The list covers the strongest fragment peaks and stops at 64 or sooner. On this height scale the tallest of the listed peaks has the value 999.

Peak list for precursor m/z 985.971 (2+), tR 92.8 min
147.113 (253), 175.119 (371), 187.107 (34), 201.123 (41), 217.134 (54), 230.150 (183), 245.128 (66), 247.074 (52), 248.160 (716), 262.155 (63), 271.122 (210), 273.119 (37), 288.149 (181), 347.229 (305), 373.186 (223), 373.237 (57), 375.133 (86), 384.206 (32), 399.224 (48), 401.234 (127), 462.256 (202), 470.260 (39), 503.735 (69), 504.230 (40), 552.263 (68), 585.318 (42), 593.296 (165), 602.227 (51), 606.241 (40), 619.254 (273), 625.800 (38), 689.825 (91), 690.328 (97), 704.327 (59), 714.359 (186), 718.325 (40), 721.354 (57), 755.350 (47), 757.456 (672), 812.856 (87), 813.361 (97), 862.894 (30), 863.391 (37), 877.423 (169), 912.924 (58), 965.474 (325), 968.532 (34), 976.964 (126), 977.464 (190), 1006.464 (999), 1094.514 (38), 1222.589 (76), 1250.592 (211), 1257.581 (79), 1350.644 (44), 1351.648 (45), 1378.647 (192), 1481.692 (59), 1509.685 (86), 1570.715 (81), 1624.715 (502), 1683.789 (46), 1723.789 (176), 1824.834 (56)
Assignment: MRLPSEYEPFQMDVTK
Match confidence: 99%
Other candidates: n/a
Modifications: none
Chemical formula: C87H135N21O27S2
Bonds covered: 13 of 15
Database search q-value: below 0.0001
Taxon: Nematostella vectensis
Measured neutral mass: 1969.927 Da
Fragment assignments:
1006.464 → b8
248.160 → y2
1624.715 → b13
965.474 → y8
347.229 → y3
619.254 → internal PFQMD
147.113 → y1
373.186 → internal PFQ
1250.592 → b10
271.122 → b2-NH3
462.256 → y4
1378.647 → b11
977.464 → prec-NH3 2+
714.359 → b6
230.150 → y2-H2O
288.149 → b2
1723.789 → b14
877.423 → b7
593.296 → y5
401.234 → b3
976.964 → prec-H2O 2+
690.328 → b11 2+ 13C
813.361 → b13 2+ 13C
689.825 → b11 2+
812.856 → b13 2+
375.133 → internal QMD
1509.685 → b12
1570.715 → y13
1257.581 → y10
1222.589 → a10
503.735 → b8 2+
552.263 → b9 2+
245.128 → internal PF
704.327 → y6-NH3
1481.692 → a12
912.924 → b15 2+
721.354 → y6
373.237 → a3
1824.834 → b15
217.134 → internal PF-CO
247.074 → internal MD
755.350 → b12 2+
1683.789 → y14
1351.648 → a11 13C
1350.644 → a11
585.318 → b5
201.123 → internal VT
606.241 → internal PSEYE
504.230 → internal PFQM
718.325 → internal PFQMDV
625.800 → b10 2+
1094.514 → y9
384.206 → b3-NH3

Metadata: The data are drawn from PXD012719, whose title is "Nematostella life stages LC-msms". The origin of the sample is Nematostella vectensis. The sample was digested using trypsin. Peptides were fragmented with HCD and the spectra were recorded on Q Exactive.